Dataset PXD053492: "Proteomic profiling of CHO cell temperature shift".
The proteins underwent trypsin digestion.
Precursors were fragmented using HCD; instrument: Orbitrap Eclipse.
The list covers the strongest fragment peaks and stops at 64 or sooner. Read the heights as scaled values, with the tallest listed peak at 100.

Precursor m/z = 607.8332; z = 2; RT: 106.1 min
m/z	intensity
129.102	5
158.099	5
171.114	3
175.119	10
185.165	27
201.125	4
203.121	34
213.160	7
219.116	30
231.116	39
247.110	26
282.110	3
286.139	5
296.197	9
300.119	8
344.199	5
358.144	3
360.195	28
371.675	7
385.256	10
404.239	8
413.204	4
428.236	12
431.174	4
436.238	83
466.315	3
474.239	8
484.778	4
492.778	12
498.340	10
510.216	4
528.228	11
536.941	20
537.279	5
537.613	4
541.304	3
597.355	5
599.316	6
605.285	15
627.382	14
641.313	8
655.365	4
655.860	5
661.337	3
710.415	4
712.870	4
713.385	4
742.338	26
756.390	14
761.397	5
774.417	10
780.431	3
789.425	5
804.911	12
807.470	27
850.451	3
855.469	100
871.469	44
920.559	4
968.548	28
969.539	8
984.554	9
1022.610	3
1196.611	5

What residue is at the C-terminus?
That is arginine (R).

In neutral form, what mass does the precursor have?
Neutral mass: 1213.652 Da; formula: (m/z − 1.00728) × 2.

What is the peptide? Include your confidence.
- MVLPM[Oxidation]ELPIR	99%

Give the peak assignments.
436.238: y7^2, 871.469: y7, 231.116: b2, 203.121: a2, 807.470: y7-CH4SO, 627.382: y5, 492.778: y8^2, 175.119: y1, 498.340: y4, 385.256: y3, 774.417: y6, 984.554: y8, 404.239: y7-CH4SO^2, 599.316: p-NH3^2, 344.199: b3, 920.559: y8-CH4SO, 710.415: y6-CH4SO
Looks chimeric with: VLPSDLDLLLHMNNAR (3+, m/z 607.66): 213.160: b2, 474.239: y4, 605.285: y5, 742.338: y6, 1196.611: y10